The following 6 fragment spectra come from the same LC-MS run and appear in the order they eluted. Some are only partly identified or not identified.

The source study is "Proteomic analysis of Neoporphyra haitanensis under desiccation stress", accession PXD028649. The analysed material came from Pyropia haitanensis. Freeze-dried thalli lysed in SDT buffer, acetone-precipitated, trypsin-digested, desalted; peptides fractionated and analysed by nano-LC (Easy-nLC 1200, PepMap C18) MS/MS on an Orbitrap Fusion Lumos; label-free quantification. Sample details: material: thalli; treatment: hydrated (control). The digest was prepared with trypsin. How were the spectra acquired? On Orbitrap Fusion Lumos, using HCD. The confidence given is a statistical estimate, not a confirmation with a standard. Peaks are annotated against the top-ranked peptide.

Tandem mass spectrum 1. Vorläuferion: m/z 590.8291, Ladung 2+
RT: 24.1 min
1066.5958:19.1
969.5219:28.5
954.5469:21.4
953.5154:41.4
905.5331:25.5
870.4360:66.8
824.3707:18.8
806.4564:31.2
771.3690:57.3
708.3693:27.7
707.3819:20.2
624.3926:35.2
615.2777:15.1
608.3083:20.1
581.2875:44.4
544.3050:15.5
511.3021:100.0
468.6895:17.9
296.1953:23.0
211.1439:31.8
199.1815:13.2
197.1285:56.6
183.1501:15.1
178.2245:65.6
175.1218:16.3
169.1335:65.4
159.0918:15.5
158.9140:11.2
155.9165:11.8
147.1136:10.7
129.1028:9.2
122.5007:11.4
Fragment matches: 147.1136 (y1), 608.3083 (y6), 771.3690 (y7), 870.4360 (y8), 969.5219 (y9), 211.1439 (b2), 129.1028 (y1-H2O), 544.3050 (y6-CH4SO), 183.1501 (a2), 296.1953 (PVV internal)
Peptide call: IPVVYAM(ox)AATK as its M+1 isotope
Probability: 0.99
Modifications: oxidation on M7 | Molecular formula: C54H90N12O15S | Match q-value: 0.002

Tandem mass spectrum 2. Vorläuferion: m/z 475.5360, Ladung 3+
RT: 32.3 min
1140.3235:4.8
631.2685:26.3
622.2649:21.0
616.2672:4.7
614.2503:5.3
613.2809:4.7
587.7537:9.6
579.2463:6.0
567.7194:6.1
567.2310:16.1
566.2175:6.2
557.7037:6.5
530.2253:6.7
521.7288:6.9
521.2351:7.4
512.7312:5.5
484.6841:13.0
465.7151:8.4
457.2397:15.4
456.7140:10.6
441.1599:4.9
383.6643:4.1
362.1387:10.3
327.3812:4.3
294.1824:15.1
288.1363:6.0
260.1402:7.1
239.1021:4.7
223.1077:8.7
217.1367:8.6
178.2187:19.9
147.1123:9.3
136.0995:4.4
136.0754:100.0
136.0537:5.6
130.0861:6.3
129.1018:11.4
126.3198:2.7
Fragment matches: 147.1123 (y1), 294.1824 (y2), 465.7151 (y8(2+)), 587.7537 (y10(2+)), 631.2685 (y11(2+)), 129.1018 (y1-H2O), 130.0861 (y1-NH3), 456.7140 (y8-H2O(2+)), 521.2351 (y9-H2O(2+)), 521.7288 (y9-NH3(2+)), 579.2463 (y10-NH3(2+)), 622.2649 (y11-H2O(2+)), 223.1077 (a2), 136.0754 (Y immonium)
Peptide call: YSDEPLVSSDFK, carrying a calcium ion in place of two protons (+37.947 Da) at an undetermined site
Probability: 0.40

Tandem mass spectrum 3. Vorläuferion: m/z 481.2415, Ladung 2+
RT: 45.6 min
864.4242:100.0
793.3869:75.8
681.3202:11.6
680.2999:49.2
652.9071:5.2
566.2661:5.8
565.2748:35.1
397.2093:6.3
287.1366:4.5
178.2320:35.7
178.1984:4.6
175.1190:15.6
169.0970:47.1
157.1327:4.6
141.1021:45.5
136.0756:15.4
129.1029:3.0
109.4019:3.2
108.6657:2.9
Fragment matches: 175.1190 (y1), 565.2748 (y4), 680.2999 (y5), 793.3869 (y6), 864.4242 (y7), 169.0970 (b2), 397.2093 (b4), 287.1366 (y2-NH3), 141.1021 (a2)
Peptide call: PALDNFER
Probability: 0.99
Modifications: none | Molecular formula: C42H64N12O14 | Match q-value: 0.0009

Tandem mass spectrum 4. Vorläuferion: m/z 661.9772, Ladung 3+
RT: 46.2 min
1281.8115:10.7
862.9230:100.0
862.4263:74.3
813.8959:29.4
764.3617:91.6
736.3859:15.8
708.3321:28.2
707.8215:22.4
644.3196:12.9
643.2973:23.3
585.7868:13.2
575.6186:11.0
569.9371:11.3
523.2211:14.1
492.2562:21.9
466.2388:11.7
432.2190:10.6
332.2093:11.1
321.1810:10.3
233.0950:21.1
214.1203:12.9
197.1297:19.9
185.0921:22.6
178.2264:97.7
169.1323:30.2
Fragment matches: 492.2562 (y4), 585.7868 (y11(2+)), 643.2973 (y12(2+)), 707.8215 (y13(2+)), 764.3617 (y14(2+)), 813.8959 (y15(2+)), 862.4263 (y16(2+)), 466.2388 (y9-NH3(2+)), 233.0950 (a2), 197.1297 (PV internal), 862.9230 (y16(2+) M+1)
Peptide call: EMPVLEDAEIGATNPYGR + a sodium ion in place of a proton (+21.982 Da) (site open)
Probability: 0.40

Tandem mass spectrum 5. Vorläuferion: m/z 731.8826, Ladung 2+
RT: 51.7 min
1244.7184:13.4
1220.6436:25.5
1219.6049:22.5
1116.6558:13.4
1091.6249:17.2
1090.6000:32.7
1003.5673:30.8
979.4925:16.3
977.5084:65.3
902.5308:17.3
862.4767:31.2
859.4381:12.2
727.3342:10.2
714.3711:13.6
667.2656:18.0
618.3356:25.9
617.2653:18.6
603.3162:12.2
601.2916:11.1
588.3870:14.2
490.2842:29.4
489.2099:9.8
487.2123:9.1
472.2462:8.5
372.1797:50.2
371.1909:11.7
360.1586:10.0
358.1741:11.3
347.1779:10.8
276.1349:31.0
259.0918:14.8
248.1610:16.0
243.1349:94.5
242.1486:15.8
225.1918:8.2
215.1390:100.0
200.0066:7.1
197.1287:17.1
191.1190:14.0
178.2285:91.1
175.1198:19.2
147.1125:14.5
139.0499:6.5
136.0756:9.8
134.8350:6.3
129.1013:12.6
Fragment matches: 147.1125 (y1), 248.1610 (y2), 490.2842 (y4), 618.3356 (y5), 862.4767 (y7), 977.5084 (y8), 1090.6000 (y9), 1219.6049 (y10), 243.1349 (b2), 372.1797 (b3), 129.1013 (y1-H2O), 215.1390 (a2), 242.1486 (LQ internal), 259.0918 (EE internal), 360.1586 (IDM internal), 371.1909 (LQE internal)
Peptide call: LEEIDMLQEITK as its M+1 isotope
Probability: 0.99
Modifications: none | Molecular formula: C63H108N14O23S | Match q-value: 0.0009

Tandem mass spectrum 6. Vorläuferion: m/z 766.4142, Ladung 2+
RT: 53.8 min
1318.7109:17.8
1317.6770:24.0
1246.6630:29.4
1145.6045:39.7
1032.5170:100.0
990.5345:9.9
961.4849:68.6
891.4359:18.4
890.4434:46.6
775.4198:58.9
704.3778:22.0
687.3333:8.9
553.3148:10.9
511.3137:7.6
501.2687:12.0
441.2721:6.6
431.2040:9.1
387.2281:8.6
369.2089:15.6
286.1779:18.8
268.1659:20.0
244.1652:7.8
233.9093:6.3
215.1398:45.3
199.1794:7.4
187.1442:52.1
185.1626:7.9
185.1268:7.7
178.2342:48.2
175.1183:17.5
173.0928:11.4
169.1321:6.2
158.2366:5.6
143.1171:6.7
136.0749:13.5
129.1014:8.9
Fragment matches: 175.1183 (y1), 704.3778 (y6), 775.4198 (y7), 890.4434 (y8), 961.4849 (y9), 1032.5170 (y10), 1145.6045 (y11), 1246.6630 (y12), 1317.6770 (y13), 215.1398 (b2), 286.1779 (b3), 387.2281 (b4), 268.1659 (b3-H2O), 369.2089 (b4-H2O), 187.1442 (a2), 173.0928 (AT internal)
Peptide call: TLATLAADAGMVVE(me)R
Probability: 0.80